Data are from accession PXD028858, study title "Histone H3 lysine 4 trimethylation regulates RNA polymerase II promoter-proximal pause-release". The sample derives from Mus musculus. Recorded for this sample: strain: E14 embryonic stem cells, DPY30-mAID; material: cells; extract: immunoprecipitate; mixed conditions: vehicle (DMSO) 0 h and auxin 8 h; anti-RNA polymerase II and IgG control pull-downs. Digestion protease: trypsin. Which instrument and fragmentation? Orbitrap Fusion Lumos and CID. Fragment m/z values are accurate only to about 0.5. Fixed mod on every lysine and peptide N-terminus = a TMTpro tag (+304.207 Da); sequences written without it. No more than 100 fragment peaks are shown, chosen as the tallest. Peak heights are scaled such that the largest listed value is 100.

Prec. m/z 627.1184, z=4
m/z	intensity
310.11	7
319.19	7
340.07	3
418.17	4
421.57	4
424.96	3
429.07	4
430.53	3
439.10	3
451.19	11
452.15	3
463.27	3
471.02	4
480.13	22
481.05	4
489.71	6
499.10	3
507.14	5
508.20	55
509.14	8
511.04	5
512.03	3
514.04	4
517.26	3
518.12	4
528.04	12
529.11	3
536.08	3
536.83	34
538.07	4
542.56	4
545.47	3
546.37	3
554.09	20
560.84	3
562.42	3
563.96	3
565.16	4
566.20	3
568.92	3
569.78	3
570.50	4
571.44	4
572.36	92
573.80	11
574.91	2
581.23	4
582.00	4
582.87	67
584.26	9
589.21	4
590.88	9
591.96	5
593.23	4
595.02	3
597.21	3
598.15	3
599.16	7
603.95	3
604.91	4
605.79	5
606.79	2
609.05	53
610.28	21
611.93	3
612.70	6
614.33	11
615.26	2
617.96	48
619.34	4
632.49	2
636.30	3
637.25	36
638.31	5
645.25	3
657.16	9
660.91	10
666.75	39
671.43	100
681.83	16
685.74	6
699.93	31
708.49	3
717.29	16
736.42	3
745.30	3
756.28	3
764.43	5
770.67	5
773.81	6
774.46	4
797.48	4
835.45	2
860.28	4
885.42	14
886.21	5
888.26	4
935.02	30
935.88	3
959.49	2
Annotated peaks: 451.19 y1 +K, 508.20 y2 +G, 637.25 y3 +E, 736.42 y4 +V, 554.09 y7++ +Q[+0.9840]QN, 582.87 y8++ +G, 681.83 y10++ +VV, 717.29 y11++ +A, 418.17 b1 +I, 645.25 b3 +NI, 959.49 b6 +SQV, 572.36 b8++ +IA, 671.43 b10++ +VV, 699.93 b11++ +G, 885.42 b14++ +Q[+0.9840]QN, 935.02 b15++ +V, 452.15 y1 isotope, 509.14 y2 isotope, 638.31 y3 isotope
Likeliest peptide: INISQVIAVVGQ[+0.9840]QNVEGK (prob. 0.85); INISQVIAVVGQQ[+0.9840]NVEGK (prob. 0.10)
PTMs: deamidation on Q12 | Elemental formula: C98[13C]14H191N25[15N]4O34 | Bond coverage: 11 of 17 | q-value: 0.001 | Protein's organism: Mus musculus | Precursor neutral mass: 2504.444 Da | Residues whose order the peaks leave open: N2-I3, S4-V6, Q12-N14